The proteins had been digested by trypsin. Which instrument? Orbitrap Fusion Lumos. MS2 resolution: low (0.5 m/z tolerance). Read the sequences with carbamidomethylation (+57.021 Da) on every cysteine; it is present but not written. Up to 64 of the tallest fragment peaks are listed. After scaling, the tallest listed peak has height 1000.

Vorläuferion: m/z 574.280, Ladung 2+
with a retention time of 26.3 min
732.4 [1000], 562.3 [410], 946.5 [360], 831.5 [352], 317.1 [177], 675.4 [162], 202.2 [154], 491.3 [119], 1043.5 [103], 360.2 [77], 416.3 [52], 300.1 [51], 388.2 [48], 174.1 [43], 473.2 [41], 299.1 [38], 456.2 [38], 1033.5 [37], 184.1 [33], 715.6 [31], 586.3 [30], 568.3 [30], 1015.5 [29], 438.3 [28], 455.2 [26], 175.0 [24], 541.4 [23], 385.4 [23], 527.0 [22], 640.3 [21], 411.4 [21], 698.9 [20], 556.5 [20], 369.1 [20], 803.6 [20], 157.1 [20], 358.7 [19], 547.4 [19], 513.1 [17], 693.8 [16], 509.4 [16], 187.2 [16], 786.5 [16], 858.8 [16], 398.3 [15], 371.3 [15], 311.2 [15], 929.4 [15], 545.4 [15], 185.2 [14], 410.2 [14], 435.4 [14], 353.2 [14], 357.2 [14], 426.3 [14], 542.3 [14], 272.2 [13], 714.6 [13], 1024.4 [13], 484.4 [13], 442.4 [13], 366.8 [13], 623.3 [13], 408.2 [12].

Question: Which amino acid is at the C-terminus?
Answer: That is arginine (R).

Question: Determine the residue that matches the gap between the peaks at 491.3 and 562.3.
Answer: The distance between the peaks is 71.0, which fits the residue mass of alanine (A), 71.0.

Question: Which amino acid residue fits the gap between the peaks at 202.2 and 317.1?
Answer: The gap equals 114.9 and corresponds to aspartate (D), which has a residue mass of 115.0.

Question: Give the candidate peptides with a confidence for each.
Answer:
1. NSDVGIAMGQR (very strong)

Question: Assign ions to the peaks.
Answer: y3 = 360.2, y4 = 491.3, y5 = 562.3, y6 = 675.4, y7 = 732.4, y8 = 831.5, y9 = 946.5, y10 = 1033.5, b2 = 202.2, b3 = 317.1, b4 = 416.3, b5 = 473.2, b6 = 586.3, y10-H2O = 1015.5, b2-H2O = 184.1, b3-H2O = 299.1, b3-NH3 = 300.1, b5-H2O = 455.2, b5-NH3 = 456.2, b6-H2O = 568.3, b7-NH3 = 640.3, a2 = 174.1, a4 = 388.2

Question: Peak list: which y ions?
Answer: y3, y4, y5, y6, y7, y8, y9 and y10.

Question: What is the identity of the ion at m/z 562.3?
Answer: The ion y5 gives the peak at m/z 562.3; it corresponds to the last 5 residues (AMGQR), charge 1+.

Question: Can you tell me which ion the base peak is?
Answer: The peak at m/z 732.4 belongs to y7, i.e. the last 7 residues (GIAMGQR), charge 1+.

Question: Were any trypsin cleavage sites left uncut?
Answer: The peptide contains none.